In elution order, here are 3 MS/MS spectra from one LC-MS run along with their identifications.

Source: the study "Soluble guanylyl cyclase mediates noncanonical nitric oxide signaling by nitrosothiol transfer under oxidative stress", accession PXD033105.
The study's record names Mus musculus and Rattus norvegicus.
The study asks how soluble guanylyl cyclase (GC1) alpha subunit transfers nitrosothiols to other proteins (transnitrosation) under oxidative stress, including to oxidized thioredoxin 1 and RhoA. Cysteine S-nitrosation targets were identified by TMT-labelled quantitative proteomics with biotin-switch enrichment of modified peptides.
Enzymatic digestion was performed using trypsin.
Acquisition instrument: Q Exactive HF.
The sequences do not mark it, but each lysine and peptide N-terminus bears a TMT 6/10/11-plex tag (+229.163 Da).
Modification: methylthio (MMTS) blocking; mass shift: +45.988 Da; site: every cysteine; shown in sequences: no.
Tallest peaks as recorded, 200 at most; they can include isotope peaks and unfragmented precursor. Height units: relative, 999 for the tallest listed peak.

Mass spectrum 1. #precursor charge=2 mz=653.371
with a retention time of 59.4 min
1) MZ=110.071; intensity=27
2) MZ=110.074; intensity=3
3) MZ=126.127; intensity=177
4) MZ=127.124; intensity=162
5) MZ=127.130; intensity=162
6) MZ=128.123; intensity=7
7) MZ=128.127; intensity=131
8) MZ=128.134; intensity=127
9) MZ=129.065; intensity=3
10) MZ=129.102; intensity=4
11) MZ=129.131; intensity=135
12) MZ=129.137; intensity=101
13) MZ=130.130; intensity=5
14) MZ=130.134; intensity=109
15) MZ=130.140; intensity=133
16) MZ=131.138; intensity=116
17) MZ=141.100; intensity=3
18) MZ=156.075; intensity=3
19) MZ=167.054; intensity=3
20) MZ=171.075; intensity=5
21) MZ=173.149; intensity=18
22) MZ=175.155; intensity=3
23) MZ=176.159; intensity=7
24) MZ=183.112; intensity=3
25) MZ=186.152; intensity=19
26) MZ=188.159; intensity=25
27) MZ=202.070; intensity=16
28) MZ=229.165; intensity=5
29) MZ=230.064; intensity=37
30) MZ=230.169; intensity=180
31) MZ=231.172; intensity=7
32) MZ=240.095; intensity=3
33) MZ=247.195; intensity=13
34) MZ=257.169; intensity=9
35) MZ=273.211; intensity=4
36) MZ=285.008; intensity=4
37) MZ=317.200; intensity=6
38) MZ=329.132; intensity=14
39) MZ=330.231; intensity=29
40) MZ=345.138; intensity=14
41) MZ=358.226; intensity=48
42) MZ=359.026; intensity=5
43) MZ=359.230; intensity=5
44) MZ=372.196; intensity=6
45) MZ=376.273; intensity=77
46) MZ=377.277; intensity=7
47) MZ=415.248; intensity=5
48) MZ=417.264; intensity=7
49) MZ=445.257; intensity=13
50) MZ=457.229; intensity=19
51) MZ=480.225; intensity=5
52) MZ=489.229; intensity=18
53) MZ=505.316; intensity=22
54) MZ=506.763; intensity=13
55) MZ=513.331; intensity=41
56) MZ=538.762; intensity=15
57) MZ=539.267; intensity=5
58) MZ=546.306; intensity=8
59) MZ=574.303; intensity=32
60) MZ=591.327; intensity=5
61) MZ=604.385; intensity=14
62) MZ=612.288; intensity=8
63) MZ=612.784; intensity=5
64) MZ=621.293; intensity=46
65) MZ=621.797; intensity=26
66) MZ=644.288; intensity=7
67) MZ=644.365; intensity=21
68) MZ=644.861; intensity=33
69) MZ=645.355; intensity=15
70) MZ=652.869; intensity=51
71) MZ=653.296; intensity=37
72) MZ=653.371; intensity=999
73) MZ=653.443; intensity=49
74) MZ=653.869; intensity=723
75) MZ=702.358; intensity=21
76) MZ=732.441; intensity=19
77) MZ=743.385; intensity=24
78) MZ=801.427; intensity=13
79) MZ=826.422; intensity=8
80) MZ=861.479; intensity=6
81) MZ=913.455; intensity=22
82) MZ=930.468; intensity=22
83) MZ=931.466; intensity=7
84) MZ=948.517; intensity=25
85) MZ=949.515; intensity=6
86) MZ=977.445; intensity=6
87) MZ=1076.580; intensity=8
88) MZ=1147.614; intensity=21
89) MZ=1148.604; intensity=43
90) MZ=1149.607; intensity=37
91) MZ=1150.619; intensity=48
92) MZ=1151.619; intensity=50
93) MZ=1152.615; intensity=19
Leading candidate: QSEQVEK (near certain)
Matched intensity: 81%
Cleavages seen: 6 of 6
Precursor neutral mass: 1304.727 Da
Explained peaks:
126.127	reporter ion
127.124	reporter ion
127.130	reporter ion
128.123	reporter ion
128.127	reporter ion
128.134	reporter ion
129.131	reporter ion
129.137	reporter ion
130.130	reporter ion
130.134	reporter ion
130.140	reporter ion
131.138	reporter ion
230.169	tag ion
231.172	tag ion iso1
330.231	a1
345.138	int SEQ
358.226	b1
359.230	b1 iso1
376.273	y1
377.277	y1 iso1
417.264	a2
445.257	b2
505.316	y2
546.306	a3
574.303	b3
604.385	y3
644.365	prec-H2O++
644.861	prec-NH3++
653.371	prec++
653.869	prec++ iso1
702.358	b4
732.441	y4
801.427	b5
861.479	y5
930.468	b6
931.466	b6 iso1
948.517	y6
949.515	y6 iso1

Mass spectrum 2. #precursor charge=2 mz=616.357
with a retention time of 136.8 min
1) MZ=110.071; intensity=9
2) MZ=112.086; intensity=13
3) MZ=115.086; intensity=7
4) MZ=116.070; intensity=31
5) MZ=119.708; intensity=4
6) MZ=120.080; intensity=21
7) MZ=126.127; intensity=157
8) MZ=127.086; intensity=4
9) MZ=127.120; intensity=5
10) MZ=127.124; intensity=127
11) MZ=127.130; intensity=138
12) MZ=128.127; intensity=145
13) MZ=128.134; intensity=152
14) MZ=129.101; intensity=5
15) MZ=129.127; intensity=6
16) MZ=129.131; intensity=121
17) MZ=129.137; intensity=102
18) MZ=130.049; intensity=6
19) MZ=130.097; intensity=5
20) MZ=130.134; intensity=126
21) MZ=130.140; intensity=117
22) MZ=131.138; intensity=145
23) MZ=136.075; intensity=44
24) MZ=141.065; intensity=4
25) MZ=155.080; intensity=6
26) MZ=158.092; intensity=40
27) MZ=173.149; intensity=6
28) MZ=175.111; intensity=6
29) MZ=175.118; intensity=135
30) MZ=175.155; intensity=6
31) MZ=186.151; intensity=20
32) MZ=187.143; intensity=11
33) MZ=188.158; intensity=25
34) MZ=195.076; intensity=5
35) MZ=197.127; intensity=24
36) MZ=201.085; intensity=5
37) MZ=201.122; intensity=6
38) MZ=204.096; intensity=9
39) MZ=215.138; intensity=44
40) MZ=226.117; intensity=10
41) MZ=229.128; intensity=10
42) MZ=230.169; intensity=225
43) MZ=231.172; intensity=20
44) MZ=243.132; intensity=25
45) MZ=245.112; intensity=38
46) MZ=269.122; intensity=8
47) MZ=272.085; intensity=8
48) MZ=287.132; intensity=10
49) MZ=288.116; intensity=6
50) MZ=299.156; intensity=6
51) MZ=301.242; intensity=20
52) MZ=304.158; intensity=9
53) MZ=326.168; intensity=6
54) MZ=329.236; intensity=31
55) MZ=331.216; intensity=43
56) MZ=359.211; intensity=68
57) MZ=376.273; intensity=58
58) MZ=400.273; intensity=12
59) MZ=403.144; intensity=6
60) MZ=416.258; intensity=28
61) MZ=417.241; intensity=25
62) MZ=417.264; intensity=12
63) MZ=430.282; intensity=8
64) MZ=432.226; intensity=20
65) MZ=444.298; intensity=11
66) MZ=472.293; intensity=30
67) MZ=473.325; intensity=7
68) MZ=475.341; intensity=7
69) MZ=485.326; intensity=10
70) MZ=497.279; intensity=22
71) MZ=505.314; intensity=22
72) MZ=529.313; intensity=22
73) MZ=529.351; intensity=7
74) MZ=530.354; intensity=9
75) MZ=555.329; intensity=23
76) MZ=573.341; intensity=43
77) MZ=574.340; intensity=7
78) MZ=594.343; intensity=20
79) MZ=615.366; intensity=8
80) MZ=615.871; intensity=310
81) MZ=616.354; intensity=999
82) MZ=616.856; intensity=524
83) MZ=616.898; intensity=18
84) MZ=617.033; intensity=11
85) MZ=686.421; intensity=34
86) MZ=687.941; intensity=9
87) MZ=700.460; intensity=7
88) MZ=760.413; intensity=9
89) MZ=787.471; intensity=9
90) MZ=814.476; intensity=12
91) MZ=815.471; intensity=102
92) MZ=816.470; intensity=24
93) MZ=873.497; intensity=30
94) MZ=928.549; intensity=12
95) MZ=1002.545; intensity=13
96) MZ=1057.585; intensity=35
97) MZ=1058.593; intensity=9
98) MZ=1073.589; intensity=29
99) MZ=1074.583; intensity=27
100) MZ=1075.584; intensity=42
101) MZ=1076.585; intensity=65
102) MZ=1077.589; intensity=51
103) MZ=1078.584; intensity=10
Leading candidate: ELTLEIER (near certain)
Matched intensity: 74%
Cleavages seen: 7 of 7
Precursor neutral mass: 1230.699 Da
Explained peaks:
112.086	R-NH3 immonium
126.127	reporter ion
127.120	reporter ion
127.124	reporter ion
127.130	reporter ion
128.127	reporter ion
128.134	reporter ion
129.127	reporter ion
129.131	reporter ion
129.137	reporter ion
130.134	reporter ion
130.140	reporter ion
131.138	reporter ion
158.092	y1-NH3
175.118	y1
230.169	tag ion
231.172	tag ion iso1
287.132	y2-NH3
304.158	y2
331.216	a1
359.211	b1
417.241	y3
444.298	a2
472.293	b2
555.329	b3-H2O
573.341	b3
574.340	b3 iso1
616.354	prec++
616.856	prec++ iso1
686.421	b4
760.413	y6
787.471	a5
815.471	b5
816.470	b5 iso1
873.497	y7
928.549	b6
1057.585	b7
1058.593	b7 iso1

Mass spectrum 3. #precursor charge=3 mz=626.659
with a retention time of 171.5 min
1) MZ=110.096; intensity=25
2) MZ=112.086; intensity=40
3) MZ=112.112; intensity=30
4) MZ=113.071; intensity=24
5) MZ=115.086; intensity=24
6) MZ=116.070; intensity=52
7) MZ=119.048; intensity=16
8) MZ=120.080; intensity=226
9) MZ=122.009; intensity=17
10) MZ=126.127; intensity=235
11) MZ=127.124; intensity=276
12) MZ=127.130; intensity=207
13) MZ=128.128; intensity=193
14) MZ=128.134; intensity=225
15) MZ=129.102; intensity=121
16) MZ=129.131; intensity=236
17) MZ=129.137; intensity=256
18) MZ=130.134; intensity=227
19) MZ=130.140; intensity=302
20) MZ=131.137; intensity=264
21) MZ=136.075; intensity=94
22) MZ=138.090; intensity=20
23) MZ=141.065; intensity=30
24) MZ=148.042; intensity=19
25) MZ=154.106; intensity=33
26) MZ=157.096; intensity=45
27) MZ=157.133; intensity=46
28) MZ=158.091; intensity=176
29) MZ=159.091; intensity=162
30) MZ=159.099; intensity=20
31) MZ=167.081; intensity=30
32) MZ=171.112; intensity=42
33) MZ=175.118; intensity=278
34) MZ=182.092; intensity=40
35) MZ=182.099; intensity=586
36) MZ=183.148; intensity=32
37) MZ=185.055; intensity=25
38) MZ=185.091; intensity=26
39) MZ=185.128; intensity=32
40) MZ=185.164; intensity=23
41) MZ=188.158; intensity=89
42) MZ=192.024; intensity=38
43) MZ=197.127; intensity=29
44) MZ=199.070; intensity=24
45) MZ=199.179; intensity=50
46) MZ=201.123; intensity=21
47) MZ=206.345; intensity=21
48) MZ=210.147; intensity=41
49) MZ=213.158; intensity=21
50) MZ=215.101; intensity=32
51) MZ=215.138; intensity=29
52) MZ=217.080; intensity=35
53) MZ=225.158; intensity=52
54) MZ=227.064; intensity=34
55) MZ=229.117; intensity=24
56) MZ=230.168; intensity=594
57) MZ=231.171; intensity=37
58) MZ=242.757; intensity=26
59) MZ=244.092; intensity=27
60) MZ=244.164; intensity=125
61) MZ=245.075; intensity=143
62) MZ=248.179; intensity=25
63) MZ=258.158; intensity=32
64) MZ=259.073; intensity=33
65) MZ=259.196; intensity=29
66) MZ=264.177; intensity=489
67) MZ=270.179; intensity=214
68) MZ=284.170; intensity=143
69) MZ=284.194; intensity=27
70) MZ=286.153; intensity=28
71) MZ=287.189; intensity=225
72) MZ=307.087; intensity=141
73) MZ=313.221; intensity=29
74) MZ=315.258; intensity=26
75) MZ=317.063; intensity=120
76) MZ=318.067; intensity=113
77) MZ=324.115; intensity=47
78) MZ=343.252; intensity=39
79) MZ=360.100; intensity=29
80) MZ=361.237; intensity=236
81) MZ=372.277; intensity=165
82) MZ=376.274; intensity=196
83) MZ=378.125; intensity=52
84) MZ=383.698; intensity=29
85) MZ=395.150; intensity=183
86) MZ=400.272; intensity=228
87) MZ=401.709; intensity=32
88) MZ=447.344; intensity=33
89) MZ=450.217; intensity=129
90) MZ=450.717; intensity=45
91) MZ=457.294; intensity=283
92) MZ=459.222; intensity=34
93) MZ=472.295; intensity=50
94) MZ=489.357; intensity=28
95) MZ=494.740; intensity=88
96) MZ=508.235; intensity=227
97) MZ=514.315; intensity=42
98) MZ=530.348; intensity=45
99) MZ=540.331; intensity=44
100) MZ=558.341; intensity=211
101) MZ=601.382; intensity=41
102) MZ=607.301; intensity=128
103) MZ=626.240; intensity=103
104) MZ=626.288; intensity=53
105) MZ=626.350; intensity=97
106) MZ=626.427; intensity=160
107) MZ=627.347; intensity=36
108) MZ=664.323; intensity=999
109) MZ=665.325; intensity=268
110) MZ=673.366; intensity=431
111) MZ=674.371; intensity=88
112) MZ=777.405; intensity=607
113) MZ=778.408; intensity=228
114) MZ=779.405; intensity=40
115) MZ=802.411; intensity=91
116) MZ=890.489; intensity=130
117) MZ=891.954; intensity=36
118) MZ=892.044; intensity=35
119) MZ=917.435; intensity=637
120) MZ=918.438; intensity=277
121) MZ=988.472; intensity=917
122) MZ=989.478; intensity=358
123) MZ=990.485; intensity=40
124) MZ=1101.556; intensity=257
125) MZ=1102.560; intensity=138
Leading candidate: GLGTDEDAIIGVLACR (near certain)
Matched intensity: 72%
Cleavages seen: 15 of 15
Precursor neutral mass: 1876.955 Da
Explained peaks:
112.086	R-NH3 immonium
126.127	reporter ion
127.124	reporter ion
127.130	reporter ion
128.128	reporter ion
128.134	reporter ion
129.102	int GV-CO
129.131	reporter ion
129.137	reporter ion
130.134	reporter ion
130.140	reporter ion
131.137	reporter ion
157.096	int GV
157.133	int AI-CO
158.091	y1-NH3
171.112	int LG
175.118	y1
185.128	int AI
185.164	int VL-CO
199.070	int TD-H2O
213.158	int VL
217.080	int TD
227.064	int DE-H2O
230.168	tag ion
231.171	tag ion iso1
245.075	int DE
259.196	a1
270.179	int IGV
284.194	int IIG
287.189	b1
307.087	y2-NH3
324.115	y2
360.100	int DED
372.277	a2
378.125	y3-NH3
395.150	y3
400.272	b2
457.294	b3
508.235	y4
530.348	a4
540.331	b4-H2O
558.341	b4
607.301	y5
664.323	y6
665.325	y6 iso1
673.366	b5
674.371	b5 iso1
777.405	y7
778.408	y7 iso1
779.405	y7 iso2
802.411	b6
890.489	y8
917.435	b7
918.438	b7 iso1
988.472	b8
989.478	b8 iso1
990.485	b8 iso2
1101.556	b9
1102.560	b9 iso1